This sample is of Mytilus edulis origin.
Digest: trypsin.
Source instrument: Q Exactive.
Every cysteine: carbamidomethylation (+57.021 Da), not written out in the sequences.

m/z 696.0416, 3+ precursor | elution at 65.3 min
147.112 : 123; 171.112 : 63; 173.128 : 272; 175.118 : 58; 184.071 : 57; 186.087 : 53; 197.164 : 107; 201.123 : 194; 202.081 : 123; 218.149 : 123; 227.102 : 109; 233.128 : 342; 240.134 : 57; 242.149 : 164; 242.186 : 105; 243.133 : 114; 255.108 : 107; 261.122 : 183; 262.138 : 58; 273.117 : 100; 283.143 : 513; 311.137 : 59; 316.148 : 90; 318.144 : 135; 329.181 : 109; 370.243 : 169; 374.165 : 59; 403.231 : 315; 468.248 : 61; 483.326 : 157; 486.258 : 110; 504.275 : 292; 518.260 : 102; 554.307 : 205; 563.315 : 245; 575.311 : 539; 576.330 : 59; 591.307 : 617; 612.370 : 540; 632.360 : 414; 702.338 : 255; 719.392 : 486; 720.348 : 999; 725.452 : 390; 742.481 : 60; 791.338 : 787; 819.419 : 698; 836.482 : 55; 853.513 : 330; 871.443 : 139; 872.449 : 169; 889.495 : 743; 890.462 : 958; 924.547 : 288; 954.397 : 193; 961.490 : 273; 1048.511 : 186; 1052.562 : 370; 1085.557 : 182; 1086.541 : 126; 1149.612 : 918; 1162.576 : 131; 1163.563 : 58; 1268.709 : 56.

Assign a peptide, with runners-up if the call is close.
KQLLELQANSAAVESTGQAK (confident)

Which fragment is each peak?
147.112 = y1+ | 218.149 = y2+ | 403.231 = y4+ | 504.275 = y5+ | 591.307 = y6+ | 720.348 = y7+ | 819.419 = y8+ | 890.462 = y9+ | 961.490 = y10+ | 370.243 = b3+ | 483.326 = b4+ | 612.370 = b5+ | 725.452 = b6+ | 853.513 = b7+ | 924.547 = b8+ | 563.315 = b10++ | 201.123 = y2-NH3+ | 329.181 = y3-NH3+ | 702.338 = y7-H2O+ | 872.449 = y9-H2O+ | 240.134 = b2-NH3+ | 836.482 = b7-NH3+ | 554.307 = b10-H2O++ | 171.112 = internal-AV | 184.071 = internal-NS-H2O | 186.087 = internal-AN | 202.081 = internal-NS | 242.149 = internal-QL | 243.133 = internal-LE | 255.108 = internal-ANS-H2O | 273.117 = internal-ANS | 316.148 = internal-VES | 374.165 = internal-STGQ
Likely also present: KLPYGISPTSLSK/2 at m/z 695.90, with 242.186 = b2+ | 632.360 = y6+ | 719.392 = y7+ | 889.495 = y9+ | 1052.562 = y10+ | 1149.612 = y11+